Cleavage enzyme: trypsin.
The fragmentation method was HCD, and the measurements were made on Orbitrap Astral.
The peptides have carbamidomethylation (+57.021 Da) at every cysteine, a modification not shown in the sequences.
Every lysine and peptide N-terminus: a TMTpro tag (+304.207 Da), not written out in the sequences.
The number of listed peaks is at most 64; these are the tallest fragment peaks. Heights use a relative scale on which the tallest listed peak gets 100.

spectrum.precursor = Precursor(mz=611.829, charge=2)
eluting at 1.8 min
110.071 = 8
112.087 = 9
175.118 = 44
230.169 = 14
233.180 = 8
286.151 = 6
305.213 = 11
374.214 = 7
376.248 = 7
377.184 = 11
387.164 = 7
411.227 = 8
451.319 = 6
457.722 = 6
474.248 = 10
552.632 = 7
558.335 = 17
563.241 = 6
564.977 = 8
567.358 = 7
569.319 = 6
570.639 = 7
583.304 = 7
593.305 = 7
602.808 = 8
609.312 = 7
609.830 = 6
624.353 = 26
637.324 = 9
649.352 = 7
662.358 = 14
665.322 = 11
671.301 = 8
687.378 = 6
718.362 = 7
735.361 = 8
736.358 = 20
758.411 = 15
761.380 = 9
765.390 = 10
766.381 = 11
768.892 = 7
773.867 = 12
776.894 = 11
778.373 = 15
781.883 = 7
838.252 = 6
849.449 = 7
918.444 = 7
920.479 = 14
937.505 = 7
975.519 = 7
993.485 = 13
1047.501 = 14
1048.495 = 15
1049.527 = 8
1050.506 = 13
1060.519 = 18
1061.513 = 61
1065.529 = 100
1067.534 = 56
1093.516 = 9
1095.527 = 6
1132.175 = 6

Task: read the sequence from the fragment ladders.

The precursor has m/z 611.829 and charge 2+, which gives a neutral mass of 1221.643 Da.

The y-ion series, read from the C-terminus, with a start of 19.018 (water plus a proton):
y1 175.118: +156.100 = R
y3 374.214: +199.096 = maybe A + Q; order not shown
y5 558.335: +184.121 = maybe A + L/I; order not shown
y6 687.378: +129.043 = E
y7 758.411: +71.033 = A
Gap between the last y ion and the whole peptide (MH+): 464.24 = C(+57.02) with the terminal +304.21

b series (read from the N-terminus; start 1.007, a proton):
b? 665.322: +664.315 = residues not identified by this step
b? 849.449: +184.127 = maybe A + L/I; order not shown
b? 920.479: +71.030 = A
From: last b ion; to: whole peptide (MH+ - H2O); difference: 284.16 = maybe Q + R; order not shown

The complement of y 175.118 lies 128.06 from b 920.479: Q

From these steps alone: CAE[184.127]AQR.

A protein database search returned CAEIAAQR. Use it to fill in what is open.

Gap 184.127 -> IA (184.121)
The whole peptide comes to 1221.646 Da, against 1221.643 measured.

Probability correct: 0.98
Ions assigned: 175.12 -> y1 | 374.21 -> y3 | 558.34 -> y5 | 687.38 -> y6 | 758.41 -> y7 | 665.32 -> b3 | 849.45 -> b5 | 920.48 -> b6 | 286.15 -> y2-NH3 | 637.32 -> a3 | 112.09 -> immonium R-NH3 | 305.21 -> tag ion